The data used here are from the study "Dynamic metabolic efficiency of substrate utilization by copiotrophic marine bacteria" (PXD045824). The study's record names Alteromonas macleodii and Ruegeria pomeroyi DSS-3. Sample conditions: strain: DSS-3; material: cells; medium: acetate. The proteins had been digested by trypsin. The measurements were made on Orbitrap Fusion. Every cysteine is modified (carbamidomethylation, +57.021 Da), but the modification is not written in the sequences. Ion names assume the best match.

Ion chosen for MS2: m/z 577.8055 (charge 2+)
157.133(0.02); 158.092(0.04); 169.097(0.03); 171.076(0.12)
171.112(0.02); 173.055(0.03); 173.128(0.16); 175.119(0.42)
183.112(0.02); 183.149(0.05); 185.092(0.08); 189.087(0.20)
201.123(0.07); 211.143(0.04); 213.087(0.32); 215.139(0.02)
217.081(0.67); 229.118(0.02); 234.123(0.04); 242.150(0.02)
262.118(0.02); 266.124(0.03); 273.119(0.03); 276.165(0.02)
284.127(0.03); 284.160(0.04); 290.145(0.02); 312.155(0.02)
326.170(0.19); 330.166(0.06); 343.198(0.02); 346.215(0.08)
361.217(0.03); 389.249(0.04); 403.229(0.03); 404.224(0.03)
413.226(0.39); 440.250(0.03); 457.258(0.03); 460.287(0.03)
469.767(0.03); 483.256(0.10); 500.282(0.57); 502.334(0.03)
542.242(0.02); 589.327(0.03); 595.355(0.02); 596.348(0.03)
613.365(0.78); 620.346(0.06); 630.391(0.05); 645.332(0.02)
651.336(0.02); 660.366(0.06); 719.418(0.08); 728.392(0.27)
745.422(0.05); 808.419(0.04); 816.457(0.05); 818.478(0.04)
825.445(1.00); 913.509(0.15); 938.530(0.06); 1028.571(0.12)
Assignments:
175.119	y1 +R
290.145	y2 +D
403.229	y3 +L
500.282	y4 +P
613.365	y5 +L
728.392	y6 +D
825.445	y7 +P
413.226	y7^2
938.530	y8 +L
469.767	y8^2
217.081	b2 +TD
330.166	b3 +L
542.242	b5 +PD
158.092	y1-NH3
273.119	y2-NH3
483.256	y4-NH3
595.355	y5-H2O
808.419	y7-NH3
404.224	y7-H2O^2
312.155	b3-H2O
189.087	a2
183.149	internal-LP-CO
185.092	internal-PD-CO
201.123	internal-DL-CO
211.143	internal-LP
213.087	internal-PD
229.118	internal-DL
326.170	internal-DLP
651.336	internal-PDLPLD
Putative peptide: TDLPDLPLDR, very high
Modified residues: none
Backbone bonds with an ion: 8 of 9
Protein: Hydrolase, alpha/beta fold family (SPO1258, Q5LU02)
Location: 222-231
Protein's organism: Ruegeria pomeroyi
Residues whose order the peaks leave open: T1-D2